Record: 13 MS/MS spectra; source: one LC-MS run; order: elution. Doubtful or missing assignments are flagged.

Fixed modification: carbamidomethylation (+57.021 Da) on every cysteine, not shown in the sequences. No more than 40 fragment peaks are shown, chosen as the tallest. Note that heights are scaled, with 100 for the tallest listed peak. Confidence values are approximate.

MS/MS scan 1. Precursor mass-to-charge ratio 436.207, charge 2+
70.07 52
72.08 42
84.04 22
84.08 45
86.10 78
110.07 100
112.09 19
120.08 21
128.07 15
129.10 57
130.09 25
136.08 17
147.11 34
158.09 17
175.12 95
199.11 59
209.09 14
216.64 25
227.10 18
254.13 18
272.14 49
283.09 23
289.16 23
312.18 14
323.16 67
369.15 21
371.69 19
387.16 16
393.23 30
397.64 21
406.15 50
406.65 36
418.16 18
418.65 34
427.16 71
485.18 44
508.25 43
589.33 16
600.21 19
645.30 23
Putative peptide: unassigned
Measured neutral mass: 870.399 Da

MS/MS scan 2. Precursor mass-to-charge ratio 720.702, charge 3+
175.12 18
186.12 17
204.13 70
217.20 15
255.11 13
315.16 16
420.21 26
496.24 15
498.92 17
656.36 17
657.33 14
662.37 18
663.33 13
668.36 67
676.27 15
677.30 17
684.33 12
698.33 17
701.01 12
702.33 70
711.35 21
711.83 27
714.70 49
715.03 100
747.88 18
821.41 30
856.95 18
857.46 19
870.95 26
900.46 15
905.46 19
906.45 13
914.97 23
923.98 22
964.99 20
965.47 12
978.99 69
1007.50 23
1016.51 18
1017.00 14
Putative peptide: [Acetyl]-DRPHEGTRPVHAVFVSEGK (confidence 0.30)
Measured neutral mass: 2159.084 Da
Annotated peaks: {"precursor-H2O^3 iso1": 715.03, "y2": 204.13, "b17^2": 978.99, "y18^3": 668.36, "precursor-H2O^3": 714.70, "b14^2": 821.41, "y4": 420.21, "b15^2": 870.95, "b18^2": 1007.50, "y17-H2O^2": 914.97, "y17^2": 923.98, "b16-H2O^2": 905.46, "b13^2": 747.88, "y2-H2O": 186.12, "b5": 677.30, "y3-H2O": 315.16, "b8^2": 496.24}

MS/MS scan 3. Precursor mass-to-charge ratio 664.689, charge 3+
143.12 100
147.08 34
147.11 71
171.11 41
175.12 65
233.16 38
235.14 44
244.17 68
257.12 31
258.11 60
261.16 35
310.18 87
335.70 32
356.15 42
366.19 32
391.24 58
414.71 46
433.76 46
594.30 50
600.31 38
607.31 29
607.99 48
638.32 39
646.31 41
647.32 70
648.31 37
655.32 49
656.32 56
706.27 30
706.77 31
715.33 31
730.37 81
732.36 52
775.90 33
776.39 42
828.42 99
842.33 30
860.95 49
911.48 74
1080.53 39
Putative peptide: GITGIEDKEAW[Oxidation]HGKPLPK (confidence 0.35)
Measured neutral mass: 1991.045 Da
Annotated peaks: {"a2": 143.12, "y16^2": 911.48, "y1": 147.11, "y2": 244.17, "y15^2": 860.95, "y16^3": 607.99, "b2": 171.11, "y13^2": 775.90}

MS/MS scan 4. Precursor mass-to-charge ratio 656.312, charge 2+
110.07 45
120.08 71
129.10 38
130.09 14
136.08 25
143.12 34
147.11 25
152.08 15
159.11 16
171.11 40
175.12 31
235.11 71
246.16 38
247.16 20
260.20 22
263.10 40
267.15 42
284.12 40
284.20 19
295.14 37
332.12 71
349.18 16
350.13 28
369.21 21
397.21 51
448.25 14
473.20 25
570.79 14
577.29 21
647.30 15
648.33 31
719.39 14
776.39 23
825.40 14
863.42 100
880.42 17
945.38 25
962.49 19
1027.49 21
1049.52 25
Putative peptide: DFSVSQAEVSSR (confidence 0.99)
Calculated mass: 1310.6103 Da
Measured neutral mass: 1310.609 Da
Annotated peaks: {"y8": 863.42, "a2": 235.11, "b3-H2O": 332.12, "immonium F": 120.08, "b2": 263.10, "y1": 175.12, "y6": 648.33, "b3": 350.13, "y10": 1049.52, "y7": 776.39, "y5": 577.29, "y9": 962.49, "y3": 349.18, "y4": 448.25}

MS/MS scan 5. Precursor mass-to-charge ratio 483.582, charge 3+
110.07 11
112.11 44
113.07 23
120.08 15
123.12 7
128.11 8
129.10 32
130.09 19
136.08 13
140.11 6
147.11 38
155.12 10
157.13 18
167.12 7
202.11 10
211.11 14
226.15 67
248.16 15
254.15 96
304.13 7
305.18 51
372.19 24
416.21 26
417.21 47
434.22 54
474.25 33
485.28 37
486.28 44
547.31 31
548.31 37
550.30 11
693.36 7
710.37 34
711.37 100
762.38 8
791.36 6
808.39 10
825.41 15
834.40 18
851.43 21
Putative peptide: ELTSALTTPEMQK (confidence 0.35) or [Acetyl]-RIFSSEHDIFR (confidence 0.10)
Measured neutral mass: 1447.724 Da
Annotated peaks for the leading candidate: {"y1": 147.11, "y8^2": 474.25, "y1-H2O": 129.10, "y1-NH3": 130.09, "y7": 834.40}

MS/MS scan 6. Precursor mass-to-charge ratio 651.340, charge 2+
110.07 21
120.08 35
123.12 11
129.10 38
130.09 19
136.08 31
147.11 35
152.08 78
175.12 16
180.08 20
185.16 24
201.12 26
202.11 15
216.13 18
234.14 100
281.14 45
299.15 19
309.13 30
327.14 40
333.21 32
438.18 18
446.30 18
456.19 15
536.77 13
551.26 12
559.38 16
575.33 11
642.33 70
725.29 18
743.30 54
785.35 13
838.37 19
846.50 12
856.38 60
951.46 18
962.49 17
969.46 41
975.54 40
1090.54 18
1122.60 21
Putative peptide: [Acetyl]-HFEATDILVSK (confidence 0.90)
Calculated mass: 1300.6663 Da
Measured neutral mass: 1300.665 Da
Annotated peaks: {"y2": 234.14, "a1": 152.08, "precursor-H2O^2": 642.33, "b7": 856.38, "b6": 743.30, "b8": 969.46, "b2": 327.14, "y9": 975.54, "y1-H2O": 129.10, "y1": 147.11, "immonium F": 120.08, "y3": 333.21, "b2-H2O": 309.13, "immonium H": 110.07, "y10": 1122.60, "b1": 180.08, "y1-NH3": 130.09, "b7-H2O": 838.37, "a2": 299.15, "y2-H2O": 216.13, "b8-H2O": 951.46, "b3-H2O": 438.18, "b6-H2O": 725.29, "y4": 446.30, "y5": 559.38, "b3": 456.19, "y8": 846.50}

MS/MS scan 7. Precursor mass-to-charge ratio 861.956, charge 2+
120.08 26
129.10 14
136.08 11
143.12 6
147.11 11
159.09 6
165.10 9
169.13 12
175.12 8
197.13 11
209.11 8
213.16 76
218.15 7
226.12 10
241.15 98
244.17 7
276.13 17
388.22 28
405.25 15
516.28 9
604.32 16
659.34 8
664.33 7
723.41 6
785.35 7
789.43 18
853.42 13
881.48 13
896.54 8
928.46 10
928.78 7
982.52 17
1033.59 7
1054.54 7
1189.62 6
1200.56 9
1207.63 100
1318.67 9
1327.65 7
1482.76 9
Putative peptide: [Delta:H(2)C(2)]-TLFQPQTGTYQTLAK (confidence 0.80)
Measured neutral mass: 1721.897 Da
Annotated peaks: {"y11": 1207.63, "b2": 241.15, "a2": 213.16, "b3": 388.22, "immonium F": 120.08, "y14-H2O^2": 789.43, "y9": 982.52, "internal FQ": 276.13, "y11^2": 604.32, "y1-H2O": 129.10, "y8": 881.48, "immonium Y": 136.08, "y1": 147.11, "internal QP": 226.12, "b4": 516.28, "y13": 1482.76, "y12-NH3": 1318.67, "y12-H2O^2": 659.34, "y2": 218.15, "y11-H2O": 1189.62, "y6": 723.41}

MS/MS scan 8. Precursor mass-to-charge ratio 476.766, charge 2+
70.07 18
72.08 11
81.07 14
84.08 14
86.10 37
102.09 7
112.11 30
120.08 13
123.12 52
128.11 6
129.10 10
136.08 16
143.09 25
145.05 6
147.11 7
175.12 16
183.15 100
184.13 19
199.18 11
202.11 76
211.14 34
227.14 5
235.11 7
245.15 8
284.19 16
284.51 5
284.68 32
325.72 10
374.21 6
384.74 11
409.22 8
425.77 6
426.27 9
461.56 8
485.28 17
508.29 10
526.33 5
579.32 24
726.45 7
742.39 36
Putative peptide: [Delta:H(2)C(2)]-ALYAVFSR (confidence 0.80)
Measured neutral mass: 951.517 Da
Annotated peaks: {"a2": 183.15, "immonium L/I": 86.10, "y6": 742.39, "b2": 211.14, "y5": 579.32, "a1": 70.07, "immonium Y": 136.08, "y1": 175.12, "immonium F": 120.08, "immonium V": 72.08, "y4": 508.29, "y3": 409.22, "internal YA": 235.11, "b3": 374.21}

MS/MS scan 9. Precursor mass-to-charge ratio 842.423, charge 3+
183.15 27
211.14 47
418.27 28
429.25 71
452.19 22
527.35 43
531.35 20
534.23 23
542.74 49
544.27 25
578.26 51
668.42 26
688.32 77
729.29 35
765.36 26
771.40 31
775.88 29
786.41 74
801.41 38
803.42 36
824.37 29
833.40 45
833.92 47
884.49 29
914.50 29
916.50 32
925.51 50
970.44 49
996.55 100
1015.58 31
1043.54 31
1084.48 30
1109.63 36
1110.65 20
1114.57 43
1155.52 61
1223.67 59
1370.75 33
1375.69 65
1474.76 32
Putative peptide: [Acetyl]-SNAHYNLQNAFNLAEQHLGLTK (confidence 0.45)
Measured neutral mass: 2524.247 Da
Annotated peaks: {"y9": 996.55, "b10": 1155.52, "y11": 1223.67, "b10^2": 578.26, "y8": 925.51, "b8": 970.44, "b9^2": 542.74, "y15-NH3^2": 833.92, "y10": 1109.63, "b6": 729.29, "y12": 1370.75, "b9": 1084.48, "b7-H2O": 824.37, "y4": 418.27, "y6": 668.42, "b13^2": 765.36, "b9-NH3^2": 534.23, "b4": 452.19, "y5": 531.35}

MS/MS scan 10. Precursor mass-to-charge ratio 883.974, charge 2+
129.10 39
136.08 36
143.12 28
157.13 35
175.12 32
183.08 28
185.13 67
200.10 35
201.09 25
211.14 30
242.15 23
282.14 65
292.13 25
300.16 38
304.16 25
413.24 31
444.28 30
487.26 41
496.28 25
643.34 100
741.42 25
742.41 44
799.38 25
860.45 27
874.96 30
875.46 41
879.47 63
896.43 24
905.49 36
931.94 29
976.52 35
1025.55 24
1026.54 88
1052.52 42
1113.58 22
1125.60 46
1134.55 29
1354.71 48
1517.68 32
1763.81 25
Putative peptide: [Acetyl]-ASVITQVFHVPLEER (confidence 0.70)
Measured neutral mass: 1765.933 Da
Annotated peaks: {"y5": 643.34, "y8": 1026.54, "b3-H2O": 282.14, "y7": 879.47, "y11": 1354.71, "y9": 1125.60, "y6": 742.41, "precursor-NH3^2": 875.46, "b3": 300.16, "y1": 175.12, "b4": 413.24, "internal PL": 211.14, "b2-H2O": 183.08, "b7": 741.42, "y2": 304.16, "b5-H2O": 496.28, "b2": 201.09, "b9": 1025.55}

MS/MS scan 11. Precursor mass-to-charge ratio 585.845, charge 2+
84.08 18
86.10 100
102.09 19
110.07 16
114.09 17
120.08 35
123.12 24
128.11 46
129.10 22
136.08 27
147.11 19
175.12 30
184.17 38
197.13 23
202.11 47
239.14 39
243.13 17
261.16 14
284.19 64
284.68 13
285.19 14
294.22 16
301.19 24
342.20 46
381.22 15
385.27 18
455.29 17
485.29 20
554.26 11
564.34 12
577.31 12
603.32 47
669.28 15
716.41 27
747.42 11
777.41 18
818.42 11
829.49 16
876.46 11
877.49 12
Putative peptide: [Formyl]-TLVLIGASGVGR (confidence 0.35)
Measured neutral mass: 1169.675 Da
Annotated peaks: {"immonium L/I": 86.10, "y7": 603.32, "b3": 342.20, "y1": 175.12, "y8": 716.41, "b2": 243.13, "b4": 455.29, "y9": 829.49}

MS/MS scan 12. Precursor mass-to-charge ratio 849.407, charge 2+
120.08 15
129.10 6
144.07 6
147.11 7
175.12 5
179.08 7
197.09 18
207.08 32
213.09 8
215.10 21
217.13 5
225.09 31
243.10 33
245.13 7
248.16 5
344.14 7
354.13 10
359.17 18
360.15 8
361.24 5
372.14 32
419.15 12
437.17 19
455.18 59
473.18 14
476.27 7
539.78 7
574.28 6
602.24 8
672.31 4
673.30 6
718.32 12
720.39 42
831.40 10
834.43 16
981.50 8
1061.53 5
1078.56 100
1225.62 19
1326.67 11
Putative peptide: [Acetyl]-EAETFPFNPFDLTK (confidence 0.75)
Measured neutral mass: 1696.799 Da
Annotated peaks: {"y9": 1078.56, "b4-H2O": 455.18, "y6": 720.39, "b2": 243.10, "b3": 372.14, "b2-H2O": 225.09, "a2": 215.10, "y10": 1225.62, "internal PFN": 359.17, "y7": 834.43, "immonium F": 120.08, "internal PFNPFD": 718.32, "y11": 1326.67, "b3-H2O": 354.13, "y8": 981.50, "internal PFD": 360.15, "b5-H2O": 602.24, "y9^2": 539.78, "y1": 147.11, "a3": 344.14, "internal FP": 245.13, "y4": 476.27, "a1": 144.07, "y1-H2O": 129.10, "internal FP-CO": 217.13, "y2": 248.16, "y9-NH3": 1061.53, "y3": 361.24}

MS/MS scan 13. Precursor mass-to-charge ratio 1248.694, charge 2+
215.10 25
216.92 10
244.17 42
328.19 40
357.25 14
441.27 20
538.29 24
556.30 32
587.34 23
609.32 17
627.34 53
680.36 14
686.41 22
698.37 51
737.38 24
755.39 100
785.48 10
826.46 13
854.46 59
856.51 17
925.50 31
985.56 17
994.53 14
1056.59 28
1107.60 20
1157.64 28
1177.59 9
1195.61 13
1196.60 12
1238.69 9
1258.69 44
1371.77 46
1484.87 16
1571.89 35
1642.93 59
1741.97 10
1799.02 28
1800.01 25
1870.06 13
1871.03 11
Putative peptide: [Acetyl]-TALLDAAGVASLLTTAEAVVTEIPK (confidence 0.85)
Calculated mass: 2495.3734 Da
Measured neutral mass: 2495.373 Da
Annotated peaks: {"b8": 755.39, "y16": 1642.93, "b9": 854.46, "b6": 627.34, "b7": 698.37, "y13": 1371.77, "y12": 1258.69, "y2": 244.17, "b3": 328.19, "y15": 1571.89, "b5": 556.30, "b10": 925.50, "y10": 1056.59, "y18": 1799.02, "y11": 1157.64, "b2": 215.10, "b5-H2O": 538.29, "b8-H2O": 737.38, "y5": 587.34, "y6": 686.41, "b4": 441.27, "b12-H2O": 1107.60, "y8": 856.51, "b6-H2O": 609.32, "y9": 985.56, "y14": 1484.87, "y3": 357.25, "b7-H2O": 680.36, "a9": 826.46, "y19": 1870.06, "y7": 785.48, "b13": 1238.69}

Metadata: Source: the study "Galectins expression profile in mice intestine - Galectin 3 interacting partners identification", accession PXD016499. This one is from Mus musculus. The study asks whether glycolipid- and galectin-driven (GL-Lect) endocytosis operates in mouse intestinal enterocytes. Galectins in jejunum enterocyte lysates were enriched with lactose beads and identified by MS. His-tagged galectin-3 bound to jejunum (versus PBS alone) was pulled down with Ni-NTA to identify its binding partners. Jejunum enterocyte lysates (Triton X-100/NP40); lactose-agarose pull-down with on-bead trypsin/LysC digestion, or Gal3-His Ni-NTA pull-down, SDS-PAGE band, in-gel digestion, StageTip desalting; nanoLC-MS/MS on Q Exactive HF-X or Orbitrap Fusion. The sample: strain: C57BL/6; material: jejunum enterocytes. Cleavage enzyme: trypsin. Fragmentation = HCD.